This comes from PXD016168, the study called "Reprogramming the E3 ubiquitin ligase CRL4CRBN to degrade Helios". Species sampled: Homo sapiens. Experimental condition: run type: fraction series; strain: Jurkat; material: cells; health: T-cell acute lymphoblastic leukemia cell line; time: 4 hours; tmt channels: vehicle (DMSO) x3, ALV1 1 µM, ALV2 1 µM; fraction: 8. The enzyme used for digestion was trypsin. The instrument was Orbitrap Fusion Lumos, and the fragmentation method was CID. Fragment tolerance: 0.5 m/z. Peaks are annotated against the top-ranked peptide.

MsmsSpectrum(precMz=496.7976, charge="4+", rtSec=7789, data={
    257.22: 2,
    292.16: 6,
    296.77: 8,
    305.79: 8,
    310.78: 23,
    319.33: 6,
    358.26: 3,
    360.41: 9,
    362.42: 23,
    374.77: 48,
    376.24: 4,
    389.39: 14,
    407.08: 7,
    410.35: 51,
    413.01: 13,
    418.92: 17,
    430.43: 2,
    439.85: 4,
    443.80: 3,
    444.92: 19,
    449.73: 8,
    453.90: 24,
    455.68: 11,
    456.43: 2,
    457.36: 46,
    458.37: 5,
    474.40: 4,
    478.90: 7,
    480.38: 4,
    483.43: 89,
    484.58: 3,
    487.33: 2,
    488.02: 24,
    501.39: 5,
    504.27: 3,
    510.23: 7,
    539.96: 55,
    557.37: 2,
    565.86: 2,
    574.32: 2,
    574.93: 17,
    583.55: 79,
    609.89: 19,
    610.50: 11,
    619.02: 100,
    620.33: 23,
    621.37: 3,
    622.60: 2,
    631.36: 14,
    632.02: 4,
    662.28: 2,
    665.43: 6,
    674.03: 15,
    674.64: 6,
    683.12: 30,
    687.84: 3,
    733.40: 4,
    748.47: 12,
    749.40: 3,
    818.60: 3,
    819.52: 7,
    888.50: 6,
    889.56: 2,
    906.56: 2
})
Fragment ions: 376.24 -> y1 +K[TMT6plex]; 610.50 -> y3 +PH; 305.79 -> y3^2; 362.42 -> y4^2 +I; 418.92 -> y5^2 +L; 483.43 -> y6^2 +E; 539.96 -> y7^2 +L; 360.41 -> y7^3; 583.55 -> y8^2 +S; 389.39 -> y8^3; 619.02 -> y9^2 +A; 413.01 -> y9^3; 683.12 -> y10^2 +Q; 455.68 -> y10^3; 457.36 -> b2 +[TMT6plex]-QV; 620.33 -> b3 +Y; 310.78 -> b3^2; 748.47 -> b4 +Q; 374.77 -> b4^2; 410.35 -> b5^2 +A; 906.56 -> b6 +S; 453.90 -> b6^2; 631.36 -> b9^2 +LEL; 818.60 -> y5-H2O; 609.89 -> y9-H2O^2; 674.03 -> y10-H2O^2; 444.92 -> b6-H2O^2; 458.37 -> b2 iso1; 621.37 -> b3 iso1; 749.40 -> b4 iso1
Candidates, best first:
1. [TMT6plex]-QVYQASLELIPHK[TMT6plex] | 99%
Modified residues: a TMT 6/10/11-plex tag on the N-terminus and a TMT 6/10/11-plex tag on K13 | Formula: C86[13C]8H152N20[15N]2O24 | Calculated monoisotopic mass: 1983.1559 Da | Bonds covered: 10 of 12 | Observed mass: 1983.161 Da | Residues whose order the peaks leave open: Q1-V2, P11-H12